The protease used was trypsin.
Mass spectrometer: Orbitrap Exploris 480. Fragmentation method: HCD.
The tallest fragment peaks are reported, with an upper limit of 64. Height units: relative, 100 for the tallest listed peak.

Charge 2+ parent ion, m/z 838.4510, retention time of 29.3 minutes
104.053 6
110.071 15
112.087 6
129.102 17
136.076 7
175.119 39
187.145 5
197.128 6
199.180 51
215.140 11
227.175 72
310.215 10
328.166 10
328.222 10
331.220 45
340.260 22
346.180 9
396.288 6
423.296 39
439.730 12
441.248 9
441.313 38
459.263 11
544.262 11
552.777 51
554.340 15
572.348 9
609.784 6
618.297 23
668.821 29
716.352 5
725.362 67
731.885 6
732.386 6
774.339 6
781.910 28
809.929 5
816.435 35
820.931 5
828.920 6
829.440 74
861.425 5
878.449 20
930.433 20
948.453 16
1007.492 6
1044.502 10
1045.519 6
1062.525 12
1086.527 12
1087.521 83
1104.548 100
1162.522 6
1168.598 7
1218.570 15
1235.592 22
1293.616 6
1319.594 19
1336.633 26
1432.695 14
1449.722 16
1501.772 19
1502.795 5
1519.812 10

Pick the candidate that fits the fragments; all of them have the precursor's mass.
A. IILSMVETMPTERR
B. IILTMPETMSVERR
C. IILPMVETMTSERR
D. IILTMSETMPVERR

B fits best. Matched b and y ions per candidate: 10 for A, 18 for B, 10 for C and 16 for D.

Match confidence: 99%
Annotated peaks: 104.053 [M immonium] | 112.087 [R-NH3 immonium] | 175.119 [y1] | 187.145 [int LT-CO] | 197.128 [int LT-H2O] | 199.180 [a2] | 215.140 [int LT] | 227.175 [b2] | 310.215 [int ILT-H2O] | 328.166 [int LTM-H2O] | 328.222 [int ILT] | 331.220 [y2] | 340.260 [b3] | 346.180 [int LTM] | 423.296 [b4-H2O] | 439.730 [y7²⁺] | 459.263 [int ILTM] | 544.262 [y9-NH3²⁺] | 552.777 [y9²⁺] | 554.340 [b5-H2O] | 572.348 [b5] | 609.784 [y10-NH3²⁺] | 618.297 [y10²⁺] | 668.821 [y11²⁺] | 716.352 [y12-H2O²⁺] | 725.362 [y12²⁺] | 781.910 [y13²⁺] | 829.440 [precursor-H2O²⁺] | 861.425 [y7-NH3] | 878.449 [y7] | 1007.492 [y8] | 1086.527 [y9-H2O] | 1087.521 [y9-NH3] | 1104.548 [y9] | 1218.570 [y10-NH3] | 1235.592 [y10] | 1336.633 [y11] | 1432.695 [y12-NH3] | 1449.722 [y12] | 1501.772 [b13]